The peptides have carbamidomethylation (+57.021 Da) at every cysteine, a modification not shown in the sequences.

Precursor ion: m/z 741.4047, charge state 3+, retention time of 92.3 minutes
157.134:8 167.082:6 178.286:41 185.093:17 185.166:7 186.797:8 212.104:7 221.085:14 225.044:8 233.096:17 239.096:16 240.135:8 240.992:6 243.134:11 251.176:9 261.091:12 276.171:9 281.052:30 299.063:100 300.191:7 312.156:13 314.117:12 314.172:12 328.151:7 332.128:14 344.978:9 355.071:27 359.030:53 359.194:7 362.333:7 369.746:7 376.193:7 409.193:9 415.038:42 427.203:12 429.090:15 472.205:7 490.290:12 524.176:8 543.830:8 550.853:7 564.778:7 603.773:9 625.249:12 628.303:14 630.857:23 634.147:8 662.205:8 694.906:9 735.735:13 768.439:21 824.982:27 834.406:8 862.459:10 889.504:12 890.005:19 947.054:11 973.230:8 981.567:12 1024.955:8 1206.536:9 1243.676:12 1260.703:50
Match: EMALELFKPFIMKELVQR
ID confidence: 0.90
Other contenders: nothing close
Calculated mass: 2221.2003 Da; Backbone bonds with an ion: 7 of 17; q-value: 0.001; Neutral mass: 2221.192 Da; Stretches of unproven order: E1-M2, P9-R18
Assigned peaks: 1260.703 = y10+ | 630.857 = y10++ | 694.906 = y11++ | 768.439 = y12++ | 824.982 = y13++ | 889.504 = y14++ | 981.567 = y16++ | 261.091 = b2+ | 332.128 = b3+ | 834.406 = b7+ | 314.172 = y5-NH3++ | 1243.676 = y10-NH3+ | 314.117 = b3-H2O+ | 427.203 = b4-H2O+ | 233.096 = a2+ | 735.735 = parent-NH3+++ | 890.005 = y14++ iso1

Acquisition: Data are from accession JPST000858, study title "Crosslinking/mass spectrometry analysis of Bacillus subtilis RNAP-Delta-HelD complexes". Experimental condition: organism: Bacillus subtilis; material: purified RNA polymerase complex; genotype: RNAP from helD and rpoE (delta) deletion strain; treatment: delta added; extract: unfractionated digest (10%). Digestion of the proteins employed trypsin. Which instrument? Orbitrap Fusion Lumos.